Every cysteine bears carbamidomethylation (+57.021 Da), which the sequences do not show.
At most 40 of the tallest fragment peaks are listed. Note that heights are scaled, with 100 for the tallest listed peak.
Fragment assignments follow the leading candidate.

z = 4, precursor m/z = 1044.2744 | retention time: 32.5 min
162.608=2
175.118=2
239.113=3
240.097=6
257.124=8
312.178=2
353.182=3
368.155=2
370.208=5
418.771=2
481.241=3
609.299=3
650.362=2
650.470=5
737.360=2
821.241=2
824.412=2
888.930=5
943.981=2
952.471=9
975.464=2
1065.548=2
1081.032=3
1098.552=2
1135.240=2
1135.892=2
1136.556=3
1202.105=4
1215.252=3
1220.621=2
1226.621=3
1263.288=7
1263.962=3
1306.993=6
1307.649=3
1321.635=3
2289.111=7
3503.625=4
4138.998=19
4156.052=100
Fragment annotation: {"175.12": "y1 +R", "312.18": "y2 +H", "824.41": "y6", "952.47": "y7 +Q", "1065.55": "y8 +I", "1081.03": "y17++", "2289.11": "y18 +Q", "257.12": "b2 +QQ", "370.21": "b3 +I", "1136.56": "y18-NH3++", "239.11": "b2-H2O", "240.10": "b2-NH3", "353.18": "b3-NH3", "481.24": "b4-NH3", "609.30": "b5-NH3", "737.36": "b6-NH3"}
Interpretation: QQIQQQQQLQHQQQIQQQQAQQQQQIQQQQQHR (0.90)
Mods: none | Chemical formula: C170H277N65O59 | Theoretical neutral mass: 4173.0673 Da | Precursor mass error: +0.3 ppm | Share of listed intensity explained: 25%

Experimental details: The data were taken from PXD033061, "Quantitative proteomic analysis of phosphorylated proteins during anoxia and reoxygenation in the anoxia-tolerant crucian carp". The analysed material came from Carassius carassius. The sample: material: brain; extract: phosphopeptides (TiO2 enrichment). Protein digestion was performed with trypsin. Note that the instrument was Q Exactive.